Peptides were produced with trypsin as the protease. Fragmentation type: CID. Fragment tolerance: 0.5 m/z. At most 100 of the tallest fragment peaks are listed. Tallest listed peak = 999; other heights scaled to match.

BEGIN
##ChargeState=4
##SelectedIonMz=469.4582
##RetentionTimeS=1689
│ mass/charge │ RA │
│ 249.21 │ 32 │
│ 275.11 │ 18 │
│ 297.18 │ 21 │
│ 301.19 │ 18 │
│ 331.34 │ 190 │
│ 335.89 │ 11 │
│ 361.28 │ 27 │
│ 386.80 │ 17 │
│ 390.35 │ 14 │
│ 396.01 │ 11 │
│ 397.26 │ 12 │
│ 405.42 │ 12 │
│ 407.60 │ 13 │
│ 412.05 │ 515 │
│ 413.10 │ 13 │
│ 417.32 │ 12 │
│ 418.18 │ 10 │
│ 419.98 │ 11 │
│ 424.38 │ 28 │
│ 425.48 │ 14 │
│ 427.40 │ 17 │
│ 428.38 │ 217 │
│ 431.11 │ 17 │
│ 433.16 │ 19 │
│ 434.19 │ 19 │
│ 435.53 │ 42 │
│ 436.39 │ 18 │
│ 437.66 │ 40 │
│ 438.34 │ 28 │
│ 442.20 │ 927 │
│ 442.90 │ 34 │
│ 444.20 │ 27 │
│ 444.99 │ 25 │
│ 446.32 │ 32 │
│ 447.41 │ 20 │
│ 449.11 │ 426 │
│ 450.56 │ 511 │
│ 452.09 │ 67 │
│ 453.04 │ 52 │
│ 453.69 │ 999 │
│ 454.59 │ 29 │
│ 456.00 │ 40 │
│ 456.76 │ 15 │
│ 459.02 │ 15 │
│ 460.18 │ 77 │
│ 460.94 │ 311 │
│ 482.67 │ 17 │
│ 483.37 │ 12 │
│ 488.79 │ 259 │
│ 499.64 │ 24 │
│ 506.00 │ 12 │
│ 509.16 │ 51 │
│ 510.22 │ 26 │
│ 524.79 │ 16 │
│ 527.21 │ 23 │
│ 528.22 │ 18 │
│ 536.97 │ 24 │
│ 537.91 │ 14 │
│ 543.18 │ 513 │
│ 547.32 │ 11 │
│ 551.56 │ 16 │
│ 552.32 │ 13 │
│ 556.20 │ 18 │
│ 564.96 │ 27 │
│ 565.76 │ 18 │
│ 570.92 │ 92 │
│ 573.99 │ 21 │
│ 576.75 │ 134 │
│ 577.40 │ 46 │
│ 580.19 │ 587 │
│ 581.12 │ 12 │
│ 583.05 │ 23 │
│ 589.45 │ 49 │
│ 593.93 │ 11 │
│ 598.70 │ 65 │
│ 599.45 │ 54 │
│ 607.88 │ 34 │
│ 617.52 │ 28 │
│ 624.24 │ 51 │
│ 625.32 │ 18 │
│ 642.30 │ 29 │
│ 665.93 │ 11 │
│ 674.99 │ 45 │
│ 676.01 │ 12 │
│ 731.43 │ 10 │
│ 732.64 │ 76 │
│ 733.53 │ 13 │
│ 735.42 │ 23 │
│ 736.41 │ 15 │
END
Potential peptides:
  M[Oxidation]TYDDGEKEEYHLTK, 98%
Modifications: oxidation on M1
Elemental formula: C80H119N19O31S
Precursor error: -0.2 ppm
Protein: DNA-directed RNA polymerase subunit beta (rpoB, A0A1M5ZRY5)
Position in protein: 722-736
Taxon: Butyrivibrio fibrisolvens
Order not shown by the fragments: G6-E10, Y11-H12, L13-K15
Identified fragments: 412.05 (b(3) or y(10) 3+), 543.18 (b(9) 2+ or y(13) 3+), 450.56 (y(11) 3+), 488.79 (y(12) 3+), 331.34 (y(5) 2+), 576.75 (y(14) 3+), 624.24 (b(5)-H2O), 249.21 (b(2)), 642.30 (b(5)), 361.28 (y(3)), 527.21 (b(4)), 625.32 (b(5)-H2O iso1)